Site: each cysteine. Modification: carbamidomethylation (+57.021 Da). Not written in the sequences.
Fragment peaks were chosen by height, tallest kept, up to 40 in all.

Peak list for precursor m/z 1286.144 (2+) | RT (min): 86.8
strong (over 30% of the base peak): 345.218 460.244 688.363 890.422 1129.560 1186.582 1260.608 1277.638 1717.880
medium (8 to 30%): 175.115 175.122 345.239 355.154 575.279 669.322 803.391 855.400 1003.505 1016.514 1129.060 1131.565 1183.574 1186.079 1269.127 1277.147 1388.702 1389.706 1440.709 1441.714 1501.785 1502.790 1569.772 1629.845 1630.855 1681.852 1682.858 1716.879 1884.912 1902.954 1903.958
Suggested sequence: SLNPEQWSQLKEQISDIDDAVR 0.99
PTMs: none | Intensity explained: 56% | Protein match: Activated RNA polymerase II transcriptional coactivator p15 (SUB1, P53999) | Species: Homo sapiens | Precursor neutral mass: 2570.273 Da
Annotation: 575.279 (y5+), 688.363 (y6+), 803.391 (y7+), 890.422 (y8+), 1003.505 (y9+), 1131.565 (y10+), 1260.608 (y11+), 1388.702 (y12+), 1501.785 (y13+), 1629.845 (y14+), 1716.879 (y15+), 1902.954 (y16+), 1129.060 (y19++), 1186.079 (y20++), 669.322 (b6+), 855.400 (b7+), 1183.574 (b10+), 1440.709 (b12+), 1681.852 (b14+), 1389.706 (y12+ M+1), 1441.714 (b12+ M+1), 1502.790 (y13+ M+1), 1630.855 (y14+ M+1), 1682.858 (b14+ M+1), 1717.880 (y15+ M+1), 1903.958 (y16+ M+1)

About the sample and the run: Sample organism: Homo sapiens. Precursors were fragmented using HCD.